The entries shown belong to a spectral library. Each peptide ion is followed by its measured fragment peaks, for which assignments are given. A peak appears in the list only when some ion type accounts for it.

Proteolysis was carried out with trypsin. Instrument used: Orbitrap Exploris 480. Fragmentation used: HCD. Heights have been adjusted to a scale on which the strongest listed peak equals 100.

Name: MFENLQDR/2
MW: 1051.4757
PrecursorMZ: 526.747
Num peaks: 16
101.071 8 imm Q
102.055 13 imm E
104.053 46 imm M
120.081 55 imm F
175.119 40 y(1)
251.121 84 a(2)
279.116 17 b(2)
290.147 8 y(2)
408.158 5 b(3)
418.204 15 y(3)
531.286 12 y(4)
645.332 42 y(5)
756.359 11 y(6)-H2O
757.352 11 y(6)-NH3
774.374 100 y(6)
921.441 44 y(7)
Reliability: very strong

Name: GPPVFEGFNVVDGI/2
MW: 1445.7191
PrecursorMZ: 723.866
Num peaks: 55
120.081 21 imm F
127.086 26 a(2)
132.102 69 y(1)
145.061 8 internal DG-CO
155.081 38 b(2)
169.133 11 internal PV-CO
171.113 8 y(2)-H2O
173.055 23 internal DG
186.124 9 internal NV-CO
187.107 5 internal VD-CO
189.123 100 y(2)
197.129 6 internal PV
214.118 13 internal NV
215.103 17 internal VD
252.134 43 b(3)
272.123 15 internal VDG
277.119 4 internal FE
286.138 30 y(3)-H2O
294.180 20 internal PPV
304.150 50 y(3)
313.186 13 internal NVV
314.173 6 internal VVD
319.140 11 internal GFN
323.207 40 a(4)
351.202 35 b(4)
385.206 18 y(4)-H2O
403.220 16 y(4)
418.207 17 internal GFNV
428.212 5 internal NVVD
441.248 14 internal PPVF
448.182 7 internal EGFN
470.278 12 a(5)
498.270 31 b(5)
570.290 13 internal PPVFE
598.321 5 y(6)-H2O
599.319 9 a(6)
609.303 6 b(6)-H2O
616.325 5 y(6)
627.314 40 b(6)
666.329 8 b(7)-H2O
684.334 13 b(7)
820.418 5 y(8)
831.405 20 b(8)
928.412 18 b(9)-NH3
945.446 38 b(9)
1016.522 8 a(10)
1026.500 9 b(10)-H2O
1027.493 29 b(10)-NH3
1044.514 62 b(10)
1096.535 7 y(10)
1125.572 4 b(11)-H2O
1126.553 7 b(11)-NH3
1143.580 24 b(11)
1258.597 16 b(12)
1315.621 8 b(13)
Reliability: very strong

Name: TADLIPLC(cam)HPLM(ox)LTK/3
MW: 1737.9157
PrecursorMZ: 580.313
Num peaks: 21
104.053 73 imm M
110.071 65 imm H
129.102 35 y(1)-H2O
130.086 11 y(1)-NH3
145.097 100 a(2)
147.113 38 y(1)
173.092 50 b(2)
288.118 50 b(3)
300.155 10 internal ADL
342.201 8 internal DLI
373.210 9 a(4)
383.196 9 b(4)-H2O
401.203 21 b(4)
508.248 13 y(8)(2+)
613.324 67 y(10)(2+)
718.417 26 y(6)
775.417 40 y(13)-NH3(2+)
855.467 11 y(7)
1015.508 12 y(8)
1161.638 11 y(10)-CH4SO
1225.636 33 y(10)
Reliability: very strong

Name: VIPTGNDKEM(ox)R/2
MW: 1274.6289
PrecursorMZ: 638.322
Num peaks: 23
112.087 2 imm R-NH3
171.113 4 internal PT-CO
175.119 4 y(1)
185.165 42 a(2)
199.108 3 internal PT
213.160 15 b(2)
322.154 4 y(2)
433.193 3 y(7)(2+)
483.719 5 y(8)(2+)
485.199 2 internal PTGND
500.245 20 y(9)-CH4SO(2+)
523.241 5 y(9)-H2O(2+)
523.734 5 y(9)-NH3(2+)
532.245 100 y(9)(2+)
579.289 4 y(4)
588.785 3 y(10)(2+)
801.386 2 y(7)-CH4SO
808.364 2 y(6)
865.384 7 y(7)
902.439 3 y(8)-CH4SO
966.434 7 y(8)
999.487 16 y(9)-CH4SO
1063.484 43 y(9)
Reliability: very strong

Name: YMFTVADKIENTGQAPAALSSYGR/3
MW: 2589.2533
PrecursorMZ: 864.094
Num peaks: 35
101.071 14 imm Q
104.053 4 imm M
120.081 26 imm F
136.076 11 imm Y
141.102 5 internal AP-CO
169.098 7 internal AP
175.119 4 y(1)
185.128 9 internal AL
186.088 4 internal GQ
201.123 4 internal TV
240.133 9 internal APA
249.124 4 internal FT
267.116 26 a(2)
295.111 22 b(2)
442.177 7 b(3)
461.243 22 y(9)(2+)
482.236 5 y(4)
525.217 5 b(4)-H2O
543.225 4 b(4)
569.267 15 y(5)
624.287 7 b(5)-H2O
682.351 12 y(6)
753.390 15 y(7)
835.403 5 b(15)(2+)
921.478 100 y(9)
939.456 4 y(18)(2+)
975.491 5 y(10)-NH3
992.515 20 y(10)
1069.529 4 b(9)
1075.055 5 y(21)(2+)
1120.581 7 y(11)
1148.591 6 y(22)(2+)
1177.603 9 y(12)
1198.576 5 b(10)
1669.789 4 b(15)
Reliability: very strong